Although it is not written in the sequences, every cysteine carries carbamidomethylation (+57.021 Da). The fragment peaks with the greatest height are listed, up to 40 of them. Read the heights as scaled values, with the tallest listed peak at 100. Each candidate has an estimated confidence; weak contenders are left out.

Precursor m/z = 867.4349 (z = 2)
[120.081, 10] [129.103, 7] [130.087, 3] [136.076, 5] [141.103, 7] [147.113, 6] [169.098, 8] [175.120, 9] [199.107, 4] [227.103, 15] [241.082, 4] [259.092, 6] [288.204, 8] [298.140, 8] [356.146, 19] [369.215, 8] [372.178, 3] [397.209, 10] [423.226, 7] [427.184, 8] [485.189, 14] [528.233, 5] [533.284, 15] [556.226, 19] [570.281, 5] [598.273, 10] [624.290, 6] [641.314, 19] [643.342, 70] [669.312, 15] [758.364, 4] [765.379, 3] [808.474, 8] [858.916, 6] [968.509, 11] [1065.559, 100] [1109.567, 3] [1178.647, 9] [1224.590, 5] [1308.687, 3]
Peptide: APEEELPPLDPEEIR
Confidence: 0.99
PTMs: none | Chemical formula: C76H120N18O28 | Calculated monoisotopic mass: 1732.8519 Da | Precursor error: +1.9 ppm | Intensity explained: 83% | Bonds covered: 10 of 14 | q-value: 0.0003 | Source protein: Ribonucleoprotein PTB-binding 1 (RAVER1, Q8IY67)
Interpreted peaks: 141.103 (a2), 169.098 (b2), 175.120 (y1), 199.107 (int(PE-28)), 227.103 (int(PE)), 241.082 (int(EE-18)), 259.092 (int(EE)), 288.204 (y2), 298.140 (b3), 356.146 (int(PEE)), 372.178 (int(EEL)), 423.226 (int(PPLD)), 427.184 (b4), 485.189 (int(PEEE)), 528.233 (a5), 533.284 (y9(2+)), 556.226 (b5), 598.273 (int(PEEEL)), 641.314 (a6), 643.342 (y5), 669.312 (b6), 758.364 (y6), 858.916 (precursor-17(2+)), 968.509 (y8), 1065.559 (y9), 1178.647 (y10)

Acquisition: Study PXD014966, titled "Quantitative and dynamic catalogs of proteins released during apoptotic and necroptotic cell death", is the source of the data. Taxon: Homo sapiens. Conditions of this sample: time: 7 h; method: label-free. Digestion protease: trypsin. Ion dissociation was performed by HCD.